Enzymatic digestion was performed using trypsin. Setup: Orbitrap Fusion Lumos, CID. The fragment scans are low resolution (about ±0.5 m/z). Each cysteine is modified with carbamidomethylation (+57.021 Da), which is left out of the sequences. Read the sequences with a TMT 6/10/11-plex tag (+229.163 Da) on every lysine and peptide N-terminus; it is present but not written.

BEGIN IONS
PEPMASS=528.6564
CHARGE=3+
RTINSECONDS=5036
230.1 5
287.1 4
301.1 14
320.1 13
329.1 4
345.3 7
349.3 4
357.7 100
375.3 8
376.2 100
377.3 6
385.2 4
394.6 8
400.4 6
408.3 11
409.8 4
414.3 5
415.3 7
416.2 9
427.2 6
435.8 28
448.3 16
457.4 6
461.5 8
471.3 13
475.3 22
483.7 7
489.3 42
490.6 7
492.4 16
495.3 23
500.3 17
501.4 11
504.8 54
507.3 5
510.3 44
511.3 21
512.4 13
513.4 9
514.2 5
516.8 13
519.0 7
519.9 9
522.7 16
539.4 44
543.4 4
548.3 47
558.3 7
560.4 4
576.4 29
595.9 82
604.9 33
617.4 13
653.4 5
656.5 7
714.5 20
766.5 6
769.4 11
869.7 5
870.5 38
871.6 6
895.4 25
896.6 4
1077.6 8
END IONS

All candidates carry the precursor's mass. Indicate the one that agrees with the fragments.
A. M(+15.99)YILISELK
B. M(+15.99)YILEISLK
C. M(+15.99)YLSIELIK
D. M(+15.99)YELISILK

B; M(+15.99)YILEISLK.

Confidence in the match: almost certain
Annotation: 376.2: y1, 504.8: b6 2+, 548.3: b7 2+, 539.4: b7-H2O 2+, 489.3: y2, 604.9: b8 2+ or y8 2+, 576.4: y3, 895.4: b5, 448.3: b5 2+, 471.3: y2-H2O, 1077.6: b7-H2O, 345.3: y4 2+, 558.3: y3-H2O, 766.5: b4, 653.4: b3, 409.8: y5 2+, 349.3: a1